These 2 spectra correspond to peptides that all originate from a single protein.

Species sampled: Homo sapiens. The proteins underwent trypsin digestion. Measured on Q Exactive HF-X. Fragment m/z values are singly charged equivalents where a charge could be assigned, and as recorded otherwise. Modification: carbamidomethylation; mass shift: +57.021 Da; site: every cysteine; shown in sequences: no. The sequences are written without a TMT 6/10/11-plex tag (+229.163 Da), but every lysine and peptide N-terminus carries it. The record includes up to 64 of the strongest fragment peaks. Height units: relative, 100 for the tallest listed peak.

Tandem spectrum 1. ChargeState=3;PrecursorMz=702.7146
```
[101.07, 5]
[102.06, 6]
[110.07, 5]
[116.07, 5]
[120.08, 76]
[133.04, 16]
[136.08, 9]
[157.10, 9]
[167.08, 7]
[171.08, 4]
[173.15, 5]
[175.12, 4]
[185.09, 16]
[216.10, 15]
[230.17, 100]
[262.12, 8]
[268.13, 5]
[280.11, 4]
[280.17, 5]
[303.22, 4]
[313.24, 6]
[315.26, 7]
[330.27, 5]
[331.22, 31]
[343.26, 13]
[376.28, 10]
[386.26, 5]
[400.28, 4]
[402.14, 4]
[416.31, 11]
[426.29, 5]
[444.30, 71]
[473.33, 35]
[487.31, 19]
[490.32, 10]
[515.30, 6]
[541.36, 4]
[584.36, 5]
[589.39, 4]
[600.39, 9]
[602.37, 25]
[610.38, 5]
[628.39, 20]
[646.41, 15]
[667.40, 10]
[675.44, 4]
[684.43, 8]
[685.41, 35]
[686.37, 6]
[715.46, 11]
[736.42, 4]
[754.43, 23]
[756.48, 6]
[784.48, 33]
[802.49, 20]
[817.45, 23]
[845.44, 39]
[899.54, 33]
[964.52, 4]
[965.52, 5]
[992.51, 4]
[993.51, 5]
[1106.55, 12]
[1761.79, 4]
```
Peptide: TLPSGCFNTPSIEKP (confident, 99%)
Identified fragments:
m/z 102.06: imm. E
m/z 116.07: y1
m/z 120.08: imm. F
m/z 133.04: imm. C(cam)
m/z 157.10: internal-PS-CO
m/z 167.08: internal-PS-H2O
m/z 185.09: internal-PS
m/z 216.10: internal-NT
m/z 230.17: intact tag
m/z 262.12: internal-FN
m/z 303.22: a1
m/z 331.22: b1
m/z 402.14: internal-PSGC
m/z 416.31: a2
m/z 426.29: b2-H2O
m/z 444.30: b2
m/z 473.33: y2
m/z 487.31: internal-EK
m/z 541.36: b3
m/z 584.36: y3-H2O
m/z 600.39: a4
m/z 602.37: y3
m/z 610.38: b4-H2O
m/z 628.39: b4
m/z 667.40: b5-H2O
m/z 685.41: b5
m/z 715.46: y4
m/z 784.48: y5-H2O
m/z 802.49: y5
m/z 817.45: a6
m/z 845.44: b6
m/z 899.54: y6
m/z 964.52: a7
m/z 992.51: b7
m/z 1106.55: b8

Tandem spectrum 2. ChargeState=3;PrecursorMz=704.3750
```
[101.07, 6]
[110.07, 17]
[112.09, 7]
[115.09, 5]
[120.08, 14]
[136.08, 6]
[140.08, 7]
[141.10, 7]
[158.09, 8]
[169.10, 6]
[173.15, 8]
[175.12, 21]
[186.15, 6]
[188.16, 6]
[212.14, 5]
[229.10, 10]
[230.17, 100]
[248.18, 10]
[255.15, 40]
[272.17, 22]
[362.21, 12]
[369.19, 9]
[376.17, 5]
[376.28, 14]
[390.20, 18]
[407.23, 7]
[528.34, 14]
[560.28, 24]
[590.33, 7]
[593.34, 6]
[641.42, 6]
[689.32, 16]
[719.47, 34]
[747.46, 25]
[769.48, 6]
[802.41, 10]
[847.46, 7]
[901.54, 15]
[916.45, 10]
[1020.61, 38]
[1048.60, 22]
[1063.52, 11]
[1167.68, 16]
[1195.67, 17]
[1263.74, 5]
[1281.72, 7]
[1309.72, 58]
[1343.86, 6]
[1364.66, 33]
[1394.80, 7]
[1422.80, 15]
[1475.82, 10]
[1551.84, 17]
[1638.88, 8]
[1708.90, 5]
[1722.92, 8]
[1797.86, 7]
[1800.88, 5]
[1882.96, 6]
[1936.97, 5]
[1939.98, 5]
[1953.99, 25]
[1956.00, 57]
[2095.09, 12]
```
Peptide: CKPGFFNLESSNPR (confident, 99%)
Identified fragments:
m/z 112.09: imm. R-NH3
m/z 120.08: imm. F
m/z 158.09: y1-NH3
m/z 175.12: y1
m/z 230.17: intact tag
m/z 255.15: y2-NH3
m/z 272.17: y2
m/z 362.21: a1
m/z 369.19: y3-NH3
m/z 390.20: b1
m/z 560.28: y5
m/z 689.32: y6
m/z 719.47: a2
m/z 747.46: b2
m/z 802.41: y7
m/z 901.54: b4
m/z 916.45: y8
m/z 1020.61: a5
m/z 1048.60: b5
m/z 1063.52: y9
m/z 1167.68: a6
m/z 1195.67: b6
m/z 1281.72: a7
m/z 1309.72: b7
m/z 1364.66: y12
m/z 1394.80: a8
m/z 1422.80: b8
m/z 1551.84: b9
m/z 1638.88: b10

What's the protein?
Laminin subunit gamma-1 (LAMC1, P11047).